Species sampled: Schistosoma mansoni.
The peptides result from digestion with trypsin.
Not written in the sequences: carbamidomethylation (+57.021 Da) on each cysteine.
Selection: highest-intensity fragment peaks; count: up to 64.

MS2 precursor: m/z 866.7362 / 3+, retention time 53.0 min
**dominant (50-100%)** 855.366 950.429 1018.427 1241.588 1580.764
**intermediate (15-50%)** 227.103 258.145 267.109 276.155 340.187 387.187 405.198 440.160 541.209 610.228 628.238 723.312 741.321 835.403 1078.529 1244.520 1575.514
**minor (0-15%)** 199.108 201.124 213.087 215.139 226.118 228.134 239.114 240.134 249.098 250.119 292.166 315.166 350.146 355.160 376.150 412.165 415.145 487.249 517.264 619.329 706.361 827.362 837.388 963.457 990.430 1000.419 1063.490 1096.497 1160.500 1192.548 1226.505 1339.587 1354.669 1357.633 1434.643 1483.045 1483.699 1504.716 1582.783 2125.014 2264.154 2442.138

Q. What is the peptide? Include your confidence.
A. [+42.0106]-MEHTSINYPEIYKDESTIEEK
Confidence: 0.99

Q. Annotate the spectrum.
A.
1018.427 b8
855.366 b7
950.429 y8
1580.764 y13
1241.588 y10
440.160 b3
541.209 b4
258.145 y2-H2O
1078.529 y9
723.312 b6-H2O
227.103 internal-PE
276.155 y2
1244.520 b10
835.403 y7
610.228 b5-H2O
628.238 b5
387.187 y3-H2O
741.321 b6
340.187 internal-PEI
405.198 y3
267.109 internal-EH
239.114 internal-HT
228.134 internal-IN
1000.419 b8-H2O
706.361 y6
1354.669 y11
199.108 internal-PE-CO
412.165 a3
292.166 internal-YK
315.166 internal-SIN
619.329 y5
249.098 internal-EH-H2O
990.430 b16++
215.139 internal-TI
1226.505 b10-H2O
1339.587 b11-H2O
201.124 internal-SI